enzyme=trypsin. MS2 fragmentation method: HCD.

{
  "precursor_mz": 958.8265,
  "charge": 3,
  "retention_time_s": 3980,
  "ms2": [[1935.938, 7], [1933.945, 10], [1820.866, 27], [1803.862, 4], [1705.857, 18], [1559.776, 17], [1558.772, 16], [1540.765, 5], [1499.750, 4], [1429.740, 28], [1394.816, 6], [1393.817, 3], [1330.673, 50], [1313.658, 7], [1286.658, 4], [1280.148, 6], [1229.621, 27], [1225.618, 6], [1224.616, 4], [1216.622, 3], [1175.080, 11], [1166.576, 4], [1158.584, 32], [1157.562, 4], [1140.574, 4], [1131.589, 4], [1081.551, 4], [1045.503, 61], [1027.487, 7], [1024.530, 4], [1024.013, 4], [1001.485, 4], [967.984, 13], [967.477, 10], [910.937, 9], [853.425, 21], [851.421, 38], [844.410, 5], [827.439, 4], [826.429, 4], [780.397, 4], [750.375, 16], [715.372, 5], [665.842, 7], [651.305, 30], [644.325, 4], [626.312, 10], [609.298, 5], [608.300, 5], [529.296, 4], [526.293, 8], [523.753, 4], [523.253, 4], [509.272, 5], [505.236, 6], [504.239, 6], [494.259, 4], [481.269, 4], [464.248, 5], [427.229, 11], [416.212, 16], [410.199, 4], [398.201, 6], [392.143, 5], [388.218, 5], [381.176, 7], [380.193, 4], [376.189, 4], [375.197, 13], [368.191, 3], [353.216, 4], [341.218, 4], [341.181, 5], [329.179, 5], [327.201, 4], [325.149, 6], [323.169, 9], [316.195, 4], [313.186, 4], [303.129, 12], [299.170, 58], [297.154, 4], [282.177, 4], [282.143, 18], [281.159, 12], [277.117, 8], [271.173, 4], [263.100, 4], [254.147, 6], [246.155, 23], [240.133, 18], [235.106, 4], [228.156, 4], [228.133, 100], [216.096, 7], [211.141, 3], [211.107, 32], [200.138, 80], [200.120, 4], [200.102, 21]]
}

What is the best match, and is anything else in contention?
NLAQVSTNLLDFEVTALH(+57.02)TVFEEAR
Match probability: 90%

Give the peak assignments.
internal AQ 200.102 | a_2 200.138 | b_2-NH3 211.107 | internal TN 216.096 | b_2 228.133 | internal DF-CO 235.106 | y_2 246.155 | internal DF 263.100 | a_3 271.173 | internal FE 277.117 | b_3-H2O 281.159 | b_3-NH3 282.143 | b_3 299.170 | internal STN 303.129 | internal LAQ 313.186 | internal TNL 329.179 | internal NLL 341.218 | y_3 375.197 | internal DFE 392.143 | b_4-NH3 410.199 | internal QVST 416.212 | b_4 427.229 | y_4 504.239 | b_5-NH3 509.272 | y_8++ 523.253 | y_8++ 13C 523.753 | b_5 526.293 | y_5 651.305 | y_11++ 665.842 | y_12++ 715.372 | y_6 750.375 | y_14-H2O++ 844.410 | y_7 851.421 | y_14++ 853.425 | y_15++ 910.937 | y_16++ 967.477 | y_16++ 13C 967.984 | y_17++ 1024.013 | y_8-H2O 1027.487 | y_8 1045.503 | y_9-H2O 1140.574 | y_9 1158.584 | y_20-NH3++ 1166.576 | y_20++ 1175.080 | y_21++ 1224.616 | y_10 1229.621 | y_22-NH3++ 1280.148 | y_11-NH3 1313.658 | y_11 1330.673 | y_12 1429.740 | y_13-H2O 1540.765 | y_13 1558.772 | y_13 13C 1559.776 | y_14 1705.857 | y_15-NH3 1803.862 | y_15 1820.866 | y_16 1933.945

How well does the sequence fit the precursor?
Calculation gives m/z 958.8259, hence an error of +0.6 ppm.

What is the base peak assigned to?
You are looking at b_2 at m/z 228.133, which corresponds to the first 2 residues (NL), charge 1+.

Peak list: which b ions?
b2, b3, b4 and b5.

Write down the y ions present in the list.
y2, y3, y4, y5, y6, y7, y8, y9, y10, y11, y12, y13, y14, y15, y16, y17, y20 and y21.